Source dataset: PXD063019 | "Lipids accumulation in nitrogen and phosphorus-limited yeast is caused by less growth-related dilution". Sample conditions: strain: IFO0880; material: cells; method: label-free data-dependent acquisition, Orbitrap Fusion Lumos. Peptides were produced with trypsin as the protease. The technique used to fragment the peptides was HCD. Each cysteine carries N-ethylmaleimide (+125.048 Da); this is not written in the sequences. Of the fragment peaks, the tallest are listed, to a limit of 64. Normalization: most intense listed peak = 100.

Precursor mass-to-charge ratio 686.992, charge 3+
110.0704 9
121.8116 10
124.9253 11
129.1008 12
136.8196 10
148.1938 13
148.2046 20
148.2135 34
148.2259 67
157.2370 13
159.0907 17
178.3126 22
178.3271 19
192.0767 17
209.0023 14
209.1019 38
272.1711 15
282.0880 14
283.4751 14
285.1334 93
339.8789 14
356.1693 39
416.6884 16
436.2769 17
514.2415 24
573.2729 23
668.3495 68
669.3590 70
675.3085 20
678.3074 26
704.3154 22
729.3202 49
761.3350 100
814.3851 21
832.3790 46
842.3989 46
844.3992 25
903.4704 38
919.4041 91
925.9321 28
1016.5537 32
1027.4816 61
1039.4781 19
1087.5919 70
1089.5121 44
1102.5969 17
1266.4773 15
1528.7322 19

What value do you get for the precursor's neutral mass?
With 1.00728 as the proton mass, (m/z − 1.00728) × 3 = 2057.954 Da.

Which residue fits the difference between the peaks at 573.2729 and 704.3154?
The gap is 131.0425, which matches methionine (M), residue mass 131.0405.

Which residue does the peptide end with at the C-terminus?
Arginine (R).

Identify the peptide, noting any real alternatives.
AHYEEVLQGLSAGMSSHSR
Probability: 99%

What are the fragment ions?
Imm-H (110.0704), b2 (209.1019), y8(2+) (416.6884), b9(2+) (514.2415), y5 (573.2729), y6 (704.3154), b6 (729.3202), y7 (761.3350), y8 (832.3790), b7 (842.3989), y16(2+) (844.3992), y9 (919.4041), y17(2+) (925.9321), b9 (1027.4816), y11 (1089.5121)
Further peaks fit a co-eluting peptide: FHAIMVDNGVLR (2+), giving b2 (285.1334), b3 (356.1693), b7 (814.3851), y8 (903.4704), y9 (1016.5537), y10 (1087.5919)